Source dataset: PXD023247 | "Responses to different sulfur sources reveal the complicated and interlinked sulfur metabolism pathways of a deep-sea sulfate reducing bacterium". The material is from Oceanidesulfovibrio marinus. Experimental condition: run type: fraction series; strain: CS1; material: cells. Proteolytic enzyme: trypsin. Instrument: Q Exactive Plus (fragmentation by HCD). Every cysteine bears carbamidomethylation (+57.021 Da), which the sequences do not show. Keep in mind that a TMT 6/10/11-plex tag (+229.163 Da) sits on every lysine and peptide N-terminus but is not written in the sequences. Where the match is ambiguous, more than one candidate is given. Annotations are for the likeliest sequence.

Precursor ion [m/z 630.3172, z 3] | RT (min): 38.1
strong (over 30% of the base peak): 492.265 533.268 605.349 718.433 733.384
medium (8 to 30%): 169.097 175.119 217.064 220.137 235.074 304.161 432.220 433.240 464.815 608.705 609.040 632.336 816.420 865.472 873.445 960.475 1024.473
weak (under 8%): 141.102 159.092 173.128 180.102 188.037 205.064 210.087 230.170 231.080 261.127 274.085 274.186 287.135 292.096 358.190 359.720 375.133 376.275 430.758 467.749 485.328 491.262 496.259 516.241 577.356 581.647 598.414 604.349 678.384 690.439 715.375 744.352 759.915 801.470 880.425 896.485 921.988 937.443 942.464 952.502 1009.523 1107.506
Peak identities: {"175.119": "y(1) +R", "304.161": "y(2) +E", "432.220": "y(3) +Q", "533.268": "y(4) +T", "632.336": "y(5) +V", "733.384": "y(6) +T", "880.425": "y(7) +M(+15.99)", "937.443": "y(8) +G", "1024.473": "y(9) +S", "492.265": "b(2) +FD", "605.349": "b(3) +I", "718.433": "b(4) +I", "865.472": "b(5) +M(+15.99)", "952.502": "b(6) +S", "1009.523": "b(7) +G", "287.135": "y(2)-NH3", "516.241": "y(4)-NH3", "715.375": "y(6)-H2O", "358.190": "y(6)-H2O++", "816.420": "y(7)-CH4SO", "873.445": "y(8)-CH4SO", "960.475": "y(9)-CH4SO", "1107.506": "y(10)-CH4SO", "801.470": "b(5)-CH4SO", "577.356": "a(3)", "690.439": "a(4)", "205.064": "internal-GM(+15.99)", "217.064": "internal-M(+15.99)S-H2O", "235.074": "internal-M(+15.99)S", "261.127": "internal-IM(+15.99)", "274.085": "internal-M(+15.99)SG-H2O", "292.096": "internal-M(+15.99)SG", "230.170": "cleaved tag"}
Best candidate: FDIIM(+15.99)SGM(+15.99)TVTQER
How sure: 99%
Also possible: none close
Formula: C77[13C]4H134N19[15N]O27S2 | Error: +1.3 ppm | Intensity explained: 74% | Bond coverage: 12 of 13 | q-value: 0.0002 | From protein: Amino acid ABC transporter substrate-binding protein (DQK91_19230, A0A6P1ZBH2) | Residues: 98-111 | Order not fixed by the main ion series: F1-D2